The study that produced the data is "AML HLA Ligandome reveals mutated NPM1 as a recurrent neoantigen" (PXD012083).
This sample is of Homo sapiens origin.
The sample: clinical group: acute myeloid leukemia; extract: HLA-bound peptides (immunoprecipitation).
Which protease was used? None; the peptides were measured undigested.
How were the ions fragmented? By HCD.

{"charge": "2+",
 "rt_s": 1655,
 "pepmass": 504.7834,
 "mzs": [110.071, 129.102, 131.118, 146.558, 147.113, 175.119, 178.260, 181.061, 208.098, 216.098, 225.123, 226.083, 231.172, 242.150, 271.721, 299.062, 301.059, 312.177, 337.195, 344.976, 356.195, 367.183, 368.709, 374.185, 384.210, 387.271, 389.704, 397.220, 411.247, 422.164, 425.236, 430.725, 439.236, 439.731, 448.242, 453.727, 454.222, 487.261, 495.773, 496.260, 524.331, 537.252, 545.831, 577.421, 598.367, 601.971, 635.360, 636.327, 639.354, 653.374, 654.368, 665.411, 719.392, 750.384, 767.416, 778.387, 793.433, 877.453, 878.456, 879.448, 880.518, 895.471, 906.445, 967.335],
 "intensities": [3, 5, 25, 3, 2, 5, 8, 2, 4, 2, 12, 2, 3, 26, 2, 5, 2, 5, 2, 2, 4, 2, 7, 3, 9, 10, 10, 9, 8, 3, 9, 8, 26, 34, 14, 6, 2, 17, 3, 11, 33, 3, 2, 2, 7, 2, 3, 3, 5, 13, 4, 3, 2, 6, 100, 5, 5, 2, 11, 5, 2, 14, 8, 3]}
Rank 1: LQNEHRVL
Assignment confidence: 0.99
Elemental formula: C43H73N15O13
Calculated mass: 1007.5512 Da
Error: +1.0 ppm
Share of listed intensity explained: 65%
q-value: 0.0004
Measured neutral mass: 1007.552 Da
Residues whose order the peaks leave open: none
Fragment matches: {"imm(H)": 110.071, "b2-NH3": 225.123, "y2": 231.172, "b2": 242.150, "b3": 356.195, "y6++": 384.210, "y3": 387.271, "b6++": 389.704, "b7-NH3++": 430.725, "b7++": 439.236, "y7-NH3++": 439.731, "y7++": 448.242, "prec-H2O++": 495.773, "prec-NH3++": 496.260, "y4": 524.331, "int. NEHR": 537.252, "y5-H2O": 635.360, "y5": 653.374, "y6-NH3": 750.384, "y6": 767.416, "b6": 778.387, "b7": 877.453, "y7-NH3": 878.456, "y7": 895.471}